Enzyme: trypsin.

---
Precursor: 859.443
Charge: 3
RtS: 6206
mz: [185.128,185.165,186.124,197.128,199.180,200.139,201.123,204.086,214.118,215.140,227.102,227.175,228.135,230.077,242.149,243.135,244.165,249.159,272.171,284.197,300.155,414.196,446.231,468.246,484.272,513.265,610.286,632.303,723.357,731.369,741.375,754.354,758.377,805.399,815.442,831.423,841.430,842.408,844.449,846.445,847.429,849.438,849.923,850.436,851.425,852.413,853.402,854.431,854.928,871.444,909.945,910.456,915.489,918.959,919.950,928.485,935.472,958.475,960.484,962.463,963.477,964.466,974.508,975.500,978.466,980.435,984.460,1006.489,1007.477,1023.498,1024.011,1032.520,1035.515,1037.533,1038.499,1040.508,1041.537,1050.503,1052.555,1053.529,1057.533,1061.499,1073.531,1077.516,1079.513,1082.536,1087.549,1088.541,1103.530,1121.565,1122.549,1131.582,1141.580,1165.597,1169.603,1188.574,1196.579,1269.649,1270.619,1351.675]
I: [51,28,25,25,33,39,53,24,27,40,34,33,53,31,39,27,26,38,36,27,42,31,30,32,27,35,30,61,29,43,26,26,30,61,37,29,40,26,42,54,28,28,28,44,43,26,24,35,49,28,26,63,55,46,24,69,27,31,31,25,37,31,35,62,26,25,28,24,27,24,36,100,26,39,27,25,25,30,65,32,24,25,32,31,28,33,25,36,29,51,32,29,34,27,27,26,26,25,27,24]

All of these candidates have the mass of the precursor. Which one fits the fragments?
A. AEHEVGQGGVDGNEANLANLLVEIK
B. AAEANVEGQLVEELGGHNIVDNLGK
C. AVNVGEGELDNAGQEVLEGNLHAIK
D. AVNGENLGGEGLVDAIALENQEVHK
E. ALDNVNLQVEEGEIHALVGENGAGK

Candidate E, ALDNVNLQVEEGEIHALVGENGAGK. Matched fragment ions of the b and y series: 1 for A, 3 for B, 3 for C, 1 for D and 18 for E.

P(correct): 0.90
Annotated peaks:
185.128 b2
186.124 y2-H2O
284.197 internal ALV
300.155 b3
414.196 b4
446.231 y5
513.265 b5
610.286 b6-NH3
632.303 y7
723.357 b7-NH3
731.369 y8
805.399 y16++
831.423 b15++
844.449 y9
850.436 b8-H2O
851.425 b8-NH3
854.928 y17++
909.945 y18-H2O++
910.456 y18-NH3++
915.489 y10
918.959 y18++
975.500 y19++
1023.498 y20-H2O++
1024.011 y20-NH3++
1032.520 y20++
1035.515 y11-NH3
1052.555 y11
1057.533 b20-NH3++
1073.531 y21-NH3++
1196.579 y23++
1351.675 y14